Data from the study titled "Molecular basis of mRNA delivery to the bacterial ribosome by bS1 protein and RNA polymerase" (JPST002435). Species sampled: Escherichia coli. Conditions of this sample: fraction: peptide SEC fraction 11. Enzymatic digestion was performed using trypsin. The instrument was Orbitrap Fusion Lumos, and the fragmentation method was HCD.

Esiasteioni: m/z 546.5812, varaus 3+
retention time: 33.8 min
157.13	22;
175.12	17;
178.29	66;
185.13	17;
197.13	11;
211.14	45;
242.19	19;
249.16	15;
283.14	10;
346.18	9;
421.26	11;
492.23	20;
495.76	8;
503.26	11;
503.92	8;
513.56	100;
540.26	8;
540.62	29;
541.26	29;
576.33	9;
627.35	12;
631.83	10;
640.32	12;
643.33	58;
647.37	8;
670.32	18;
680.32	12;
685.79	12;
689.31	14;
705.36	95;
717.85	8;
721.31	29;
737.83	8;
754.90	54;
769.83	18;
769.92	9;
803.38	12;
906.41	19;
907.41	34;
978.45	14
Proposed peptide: VPAGMTMM[+15.9949]YHAQER, probability 0.50; alternatively VPAGMTM[+15.9949]MYHAQER, probability 0.35; alternatively VPAGM[+15.9949]TMMYHAQER, probability 0.15
The doubt is over which residue is modified.
Protein match: Respiratory nitrate reductase 1 alpha chain (narG, P09152)
Location: 1155-1168
Species: Escherichia coli
Labelled peaks (best match): [(175.12, "y1 +R"), (503.26, "y4 +AQE"), (640.32, "y5 +H"), (803.38, "y6 +Y"), (685.79, "y11++"), (721.31, "y12++ +A"), (769.83, "y13++ +P"), (513.56, "y13+++"), (197.13, "b2 +VP"), (689.31, "y12-CH4SO++"), (737.83, "y13-CH4SO++")]